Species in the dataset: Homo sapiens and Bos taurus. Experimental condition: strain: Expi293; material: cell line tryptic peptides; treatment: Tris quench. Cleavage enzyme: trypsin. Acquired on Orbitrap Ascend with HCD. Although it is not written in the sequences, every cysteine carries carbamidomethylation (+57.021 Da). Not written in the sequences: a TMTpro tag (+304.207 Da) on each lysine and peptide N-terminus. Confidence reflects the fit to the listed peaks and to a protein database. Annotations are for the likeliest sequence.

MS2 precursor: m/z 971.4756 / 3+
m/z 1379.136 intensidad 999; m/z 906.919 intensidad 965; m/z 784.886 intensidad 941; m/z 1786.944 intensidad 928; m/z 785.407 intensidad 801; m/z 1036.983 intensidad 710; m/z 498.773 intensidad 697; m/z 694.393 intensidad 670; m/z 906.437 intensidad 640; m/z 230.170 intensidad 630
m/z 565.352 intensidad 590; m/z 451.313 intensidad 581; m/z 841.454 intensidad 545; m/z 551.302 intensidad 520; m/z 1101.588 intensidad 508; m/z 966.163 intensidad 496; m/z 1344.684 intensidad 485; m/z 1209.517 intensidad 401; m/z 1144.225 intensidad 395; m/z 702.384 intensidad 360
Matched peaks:
451.313: y_1
565.352: y_2
694.393: y_3
1101.588: y_6
551.302: y_6^2
1344.684: y_8
498.773: b_6^2
784.886: b_10^2
906.437: b_12^2
Likeliest peptide: SGYRIDFYFDENPYFENK
Conf.: fairly confident, 90%
Modifications: only the fixed ones; Formula: C124[13C]14H192N26[15N]4O39; Backbone bonds with an ion: 6 of 17; Order not shown by the fragments: S1-D6, F7-D10, E11-N12, P13-F15